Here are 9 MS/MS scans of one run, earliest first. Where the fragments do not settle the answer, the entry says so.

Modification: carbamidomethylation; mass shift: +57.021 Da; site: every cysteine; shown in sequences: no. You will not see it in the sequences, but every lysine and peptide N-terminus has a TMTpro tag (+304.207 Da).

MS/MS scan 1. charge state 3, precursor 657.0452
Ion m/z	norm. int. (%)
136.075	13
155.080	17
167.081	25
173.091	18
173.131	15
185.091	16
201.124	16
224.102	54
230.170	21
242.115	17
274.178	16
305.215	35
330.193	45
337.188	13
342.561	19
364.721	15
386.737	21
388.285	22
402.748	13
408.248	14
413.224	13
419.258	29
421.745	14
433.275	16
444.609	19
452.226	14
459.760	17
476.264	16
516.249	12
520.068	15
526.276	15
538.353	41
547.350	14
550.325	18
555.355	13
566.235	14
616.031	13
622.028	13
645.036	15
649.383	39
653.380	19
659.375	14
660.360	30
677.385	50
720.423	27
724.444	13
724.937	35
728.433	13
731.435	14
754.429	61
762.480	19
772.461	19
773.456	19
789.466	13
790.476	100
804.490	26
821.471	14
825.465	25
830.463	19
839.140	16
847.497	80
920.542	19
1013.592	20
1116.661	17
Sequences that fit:
* QR(cit)SLGPSLATDKS (90%)
Share of listed intensity explained: 60%; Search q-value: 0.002
Matched peaks:
- y_2, 538.353
- y_3, 653.380
- y_4, 754.429
- y_5, 825.465
- b_1, 433.275
- b_3, 677.385
- b_4, 790.476
- b_5, 847.497
- y_6-H2O, 920.542
- b_3-H2O, 659.375
- b_3-NH3, 660.360
- b_3-H2O(2+), 330.193
- b_4-H2O, 772.461
- b_4-NH3, 773.456
- b_4-H2O(2+), 386.737
- b_5-NH3, 830.463
- a_4, 762.480
- internal GP, 155.080
- internal PS-H2O, 167.081
- internal AT, 173.091
- internal SL-CO, 173.131
- internal PS, 185.091
- internal SL, 201.124
- internal GPS-H2O, 224.102
- internal GPS, 242.115
- internal TDK, 649.383
- internal ATDK, 720.423
- cleaved tag, 305.215

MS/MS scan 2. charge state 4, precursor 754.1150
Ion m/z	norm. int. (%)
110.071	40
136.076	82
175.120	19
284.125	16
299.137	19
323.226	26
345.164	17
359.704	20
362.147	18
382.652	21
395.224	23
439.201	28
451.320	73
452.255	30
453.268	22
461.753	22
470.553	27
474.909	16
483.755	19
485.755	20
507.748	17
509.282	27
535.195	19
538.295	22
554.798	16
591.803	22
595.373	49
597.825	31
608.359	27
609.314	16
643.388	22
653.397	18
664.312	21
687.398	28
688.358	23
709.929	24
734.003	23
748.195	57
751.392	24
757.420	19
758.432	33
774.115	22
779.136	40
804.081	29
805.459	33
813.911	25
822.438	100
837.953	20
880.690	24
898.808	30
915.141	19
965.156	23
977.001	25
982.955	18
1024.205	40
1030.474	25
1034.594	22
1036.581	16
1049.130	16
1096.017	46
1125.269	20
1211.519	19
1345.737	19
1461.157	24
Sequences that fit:
* M(ox)LADAPPQDPSCCSGALYYGSK with an M+1 precursor (90%)
Share of listed intensity explained: 30%; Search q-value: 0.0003
Matched peaks:
- y_1, 451.320
- y_3, 595.373
- y_4, 758.432
- y_6, 1034.594
- y_17(2+), 1096.017
- b_1, 452.255
- b_4, 751.392
- b_5, 822.438
- y_6-NH3(2+), 509.282
- b_4-CH4SO, 687.398
- internal DAP, 284.125
- immonium Y, 136.076

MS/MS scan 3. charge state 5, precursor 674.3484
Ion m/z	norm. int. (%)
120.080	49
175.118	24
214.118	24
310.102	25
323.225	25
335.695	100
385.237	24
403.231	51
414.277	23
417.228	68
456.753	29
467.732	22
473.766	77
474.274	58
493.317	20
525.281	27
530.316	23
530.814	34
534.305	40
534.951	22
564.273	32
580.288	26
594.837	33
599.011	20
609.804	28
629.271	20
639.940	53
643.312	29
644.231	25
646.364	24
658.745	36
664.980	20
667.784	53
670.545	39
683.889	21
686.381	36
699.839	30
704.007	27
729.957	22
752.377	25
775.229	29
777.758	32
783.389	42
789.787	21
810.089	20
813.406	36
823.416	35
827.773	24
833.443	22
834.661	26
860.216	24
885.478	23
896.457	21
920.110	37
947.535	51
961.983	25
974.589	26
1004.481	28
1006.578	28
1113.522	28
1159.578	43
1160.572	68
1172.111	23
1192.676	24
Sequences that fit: no reliable match

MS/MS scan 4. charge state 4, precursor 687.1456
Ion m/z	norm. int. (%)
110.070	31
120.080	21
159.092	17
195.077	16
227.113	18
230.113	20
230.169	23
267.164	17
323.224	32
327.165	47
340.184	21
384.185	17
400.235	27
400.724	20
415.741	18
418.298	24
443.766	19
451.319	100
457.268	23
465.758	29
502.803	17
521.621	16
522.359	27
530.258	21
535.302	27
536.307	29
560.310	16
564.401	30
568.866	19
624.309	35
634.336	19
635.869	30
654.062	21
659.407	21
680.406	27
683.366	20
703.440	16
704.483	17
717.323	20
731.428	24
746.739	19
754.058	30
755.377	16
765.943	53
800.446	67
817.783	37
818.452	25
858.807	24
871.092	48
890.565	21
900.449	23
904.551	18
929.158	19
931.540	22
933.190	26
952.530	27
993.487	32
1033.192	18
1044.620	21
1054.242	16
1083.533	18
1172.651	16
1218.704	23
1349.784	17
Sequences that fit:
* TEPVSILQ(deam)PQTTVNPDRIK (30%)
* TEPVSILQPQ(deam)TTVNPDRIK (25%)
Matched peaks for the first candidate:
- y_1, 451.319
- y_2, 564.401
- b_2, 535.302
- b_4, 731.428
- b_5, 818.452
- b_6, 931.540
- b_7, 1044.620
- b_5-H2O, 800.446

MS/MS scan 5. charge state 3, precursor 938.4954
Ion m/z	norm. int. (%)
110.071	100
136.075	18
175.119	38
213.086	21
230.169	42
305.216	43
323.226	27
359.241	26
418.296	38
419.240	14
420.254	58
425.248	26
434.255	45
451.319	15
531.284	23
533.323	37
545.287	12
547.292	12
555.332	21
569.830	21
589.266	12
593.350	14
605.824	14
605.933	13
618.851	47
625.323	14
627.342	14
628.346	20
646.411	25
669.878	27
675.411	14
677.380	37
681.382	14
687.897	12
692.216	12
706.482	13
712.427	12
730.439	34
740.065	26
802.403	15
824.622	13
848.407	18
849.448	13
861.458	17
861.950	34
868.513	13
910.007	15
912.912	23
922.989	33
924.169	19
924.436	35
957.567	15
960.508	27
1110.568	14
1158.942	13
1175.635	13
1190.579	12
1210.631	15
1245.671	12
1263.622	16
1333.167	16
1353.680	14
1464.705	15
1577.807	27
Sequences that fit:
* IPQSHIQQICETILTSGEN(deam)LAR (85%)
Share of listed intensity explained: 36%; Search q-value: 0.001
Matched peaks:
- y_1, 175.119
- y_3, 359.241
- y_8, 848.407
- y_11, 1175.635
- y_13, 1464.705
- y_14, 1577.807
- b_1, 418.296
- b_4, 730.439
- b_5(2+), 434.255
- b_8(2+), 618.851
- b_4-H2O, 712.427
- b_5-H2O(2+), 425.248
- b_12-H2O(2+), 861.458
- b_12-NH3(2+), 861.950
- immonium H, 110.071
- cleaved tag, 305.216

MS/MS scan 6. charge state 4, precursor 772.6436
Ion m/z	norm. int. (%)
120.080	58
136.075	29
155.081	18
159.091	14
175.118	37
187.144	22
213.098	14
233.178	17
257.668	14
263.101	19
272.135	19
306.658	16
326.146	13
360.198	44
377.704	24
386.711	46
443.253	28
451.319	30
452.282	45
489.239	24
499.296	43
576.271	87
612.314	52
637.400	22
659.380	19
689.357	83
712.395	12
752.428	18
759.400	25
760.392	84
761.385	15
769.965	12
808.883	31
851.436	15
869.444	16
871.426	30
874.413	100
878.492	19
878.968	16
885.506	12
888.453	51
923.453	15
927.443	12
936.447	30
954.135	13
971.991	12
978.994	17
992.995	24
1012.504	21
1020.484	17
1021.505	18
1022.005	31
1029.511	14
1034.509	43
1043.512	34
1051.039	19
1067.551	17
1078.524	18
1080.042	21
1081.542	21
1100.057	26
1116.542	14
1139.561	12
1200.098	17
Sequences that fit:
* FCFDIETNERPGTITLQALSEANR with an M+1 precursor (99%)
Share of listed intensity explained: 55%; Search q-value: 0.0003
Matched peaks:
- y_1, 175.118
- y_3, 360.198
- y_4, 489.239
- y_5, 576.271
- y_6, 689.357
- y_7, 760.392
- y_8, 888.453
- b_1, 452.282
- b_2, 612.314
- b_4, 874.413
- b_6, 1116.542
- b_10(2+), 808.883
- b_13(2+), 936.447
- b_14(2+), 992.995
- b_15(2+), 1043.512
- b_16(2+), 1100.057
- y_2-NH3, 272.135
- y_8-NH3, 871.426
- b_13-H2O(2+), 927.443
- b_15-H2O(2+), 1034.509
- internal PG, 155.081
- internal FD, 263.101
- immonium F, 120.080

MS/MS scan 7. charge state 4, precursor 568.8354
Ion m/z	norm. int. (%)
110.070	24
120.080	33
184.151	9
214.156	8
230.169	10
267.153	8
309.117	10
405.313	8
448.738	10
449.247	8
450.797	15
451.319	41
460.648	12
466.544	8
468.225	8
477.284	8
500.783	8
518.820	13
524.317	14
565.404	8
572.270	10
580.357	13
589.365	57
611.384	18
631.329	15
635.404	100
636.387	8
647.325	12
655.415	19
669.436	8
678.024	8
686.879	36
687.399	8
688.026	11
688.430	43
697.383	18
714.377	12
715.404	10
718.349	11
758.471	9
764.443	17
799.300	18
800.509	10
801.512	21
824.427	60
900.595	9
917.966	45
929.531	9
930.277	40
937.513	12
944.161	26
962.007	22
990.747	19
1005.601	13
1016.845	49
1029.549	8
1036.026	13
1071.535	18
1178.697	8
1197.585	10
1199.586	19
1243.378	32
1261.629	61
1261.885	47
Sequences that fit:
* LGNVLVCVLAHHFGK (99%)
Share of listed intensity explained: 24%; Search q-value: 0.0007
Matched peaks:
- y_1, 451.319
- y_3, 655.415
- y_5, 929.531
- y_6(2+), 500.783
- y_9(2+), 686.879
- b_3, 589.365
- b_4, 688.430
- b_5, 801.512
- b_6, 900.595
- immonium H, 110.070
- immonium F, 120.080

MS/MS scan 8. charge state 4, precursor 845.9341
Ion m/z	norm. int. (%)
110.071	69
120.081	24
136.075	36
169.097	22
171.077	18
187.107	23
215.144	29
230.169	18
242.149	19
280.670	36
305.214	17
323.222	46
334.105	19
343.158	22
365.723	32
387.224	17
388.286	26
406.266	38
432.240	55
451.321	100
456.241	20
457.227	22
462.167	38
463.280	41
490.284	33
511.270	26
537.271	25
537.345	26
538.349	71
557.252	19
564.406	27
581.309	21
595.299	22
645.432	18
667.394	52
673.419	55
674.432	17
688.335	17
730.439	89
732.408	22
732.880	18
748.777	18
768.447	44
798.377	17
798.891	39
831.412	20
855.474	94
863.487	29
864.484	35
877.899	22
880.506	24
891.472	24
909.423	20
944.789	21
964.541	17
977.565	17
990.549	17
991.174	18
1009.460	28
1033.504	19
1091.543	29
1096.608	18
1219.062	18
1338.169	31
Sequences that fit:
* TGPLGCNSYDNLDSVSSVLLQSTESK with an M+1 precursor (90%)
Share of listed intensity explained: 37%; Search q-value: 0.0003
Matched peaks:
- y_1, 451.321
- y_2, 538.349
- y_3, 667.394
- y_4, 768.447
- y_5, 855.474
- y_7, 1096.608
- b_1, 406.266
- b_2, 463.280
- b_4, 673.419
- b_5, 730.439
- b_8, 1091.543
- internal DNL, 343.158
- internal SSVL, 387.224
- immonium Y, 136.075
- cleaved tag, 305.214

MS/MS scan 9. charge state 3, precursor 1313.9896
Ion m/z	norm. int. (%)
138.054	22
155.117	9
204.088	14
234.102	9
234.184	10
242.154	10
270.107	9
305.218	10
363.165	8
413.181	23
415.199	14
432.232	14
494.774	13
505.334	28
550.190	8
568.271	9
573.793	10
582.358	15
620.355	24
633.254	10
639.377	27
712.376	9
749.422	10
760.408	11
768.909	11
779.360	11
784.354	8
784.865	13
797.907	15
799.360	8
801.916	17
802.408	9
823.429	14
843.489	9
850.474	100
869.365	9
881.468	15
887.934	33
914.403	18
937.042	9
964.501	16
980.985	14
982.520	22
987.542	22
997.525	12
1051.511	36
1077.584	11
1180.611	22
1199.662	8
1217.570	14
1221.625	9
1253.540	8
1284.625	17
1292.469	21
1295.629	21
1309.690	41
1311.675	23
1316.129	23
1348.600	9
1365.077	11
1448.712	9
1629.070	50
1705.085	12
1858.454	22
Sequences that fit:
* SLDFNTLVDNISVDPETGDLWVGCHPNGMK with an M+1 precursor (90%)
Share of listed intensity explained: 41%; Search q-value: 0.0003
Matched peaks:
- y_2, 582.358
- y_3, 639.377
- y_5, 850.474
- y_6, 987.542
- y_11(2+), 801.916
- y_13(2+), 887.934
- y_16(2+), 1051.511
- b_2, 505.334
- b_3, 620.355
- b_5, 881.468
- b_6, 982.520
- b_9, 1309.690
- b_4-H2O, 749.422
- b_6-H2O, 964.501
- b_7-H2O, 1077.584
- internal FNT, 363.165
- internal DLW, 415.199

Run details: Taxonomy: Homo sapiens. Sample details: run type: fraction series; material: spinal cord tissue; extract: high-pH reversed-phase peptide fraction; fraction: 87. Protease for the digest: trypsin. Run on Orbitrap Astral, fragmented with HCD.